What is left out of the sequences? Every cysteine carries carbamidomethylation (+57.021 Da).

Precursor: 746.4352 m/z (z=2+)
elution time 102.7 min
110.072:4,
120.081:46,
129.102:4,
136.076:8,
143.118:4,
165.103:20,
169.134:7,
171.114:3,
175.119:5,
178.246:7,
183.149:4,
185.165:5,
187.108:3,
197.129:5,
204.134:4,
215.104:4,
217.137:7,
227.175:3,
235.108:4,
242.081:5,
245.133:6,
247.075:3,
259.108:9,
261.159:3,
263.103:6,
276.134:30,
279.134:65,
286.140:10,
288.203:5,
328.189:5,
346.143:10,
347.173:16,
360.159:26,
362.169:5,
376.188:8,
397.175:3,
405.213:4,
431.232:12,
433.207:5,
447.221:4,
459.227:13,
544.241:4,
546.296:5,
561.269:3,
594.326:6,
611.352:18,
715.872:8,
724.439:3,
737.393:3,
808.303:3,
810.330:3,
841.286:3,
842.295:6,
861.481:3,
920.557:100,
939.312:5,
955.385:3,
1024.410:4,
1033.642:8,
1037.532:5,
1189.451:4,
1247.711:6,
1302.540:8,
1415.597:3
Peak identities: no ion series assigned
Candidate: none found

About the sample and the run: The sample was sourced from Moorella thermoacetica ATCC 39073. Sample details: strain: ATCC 39073. Protease for the digest: trypsin. Fragmentation was carried out by HCD, with Orbitrap Fusion Lumos as the instrument.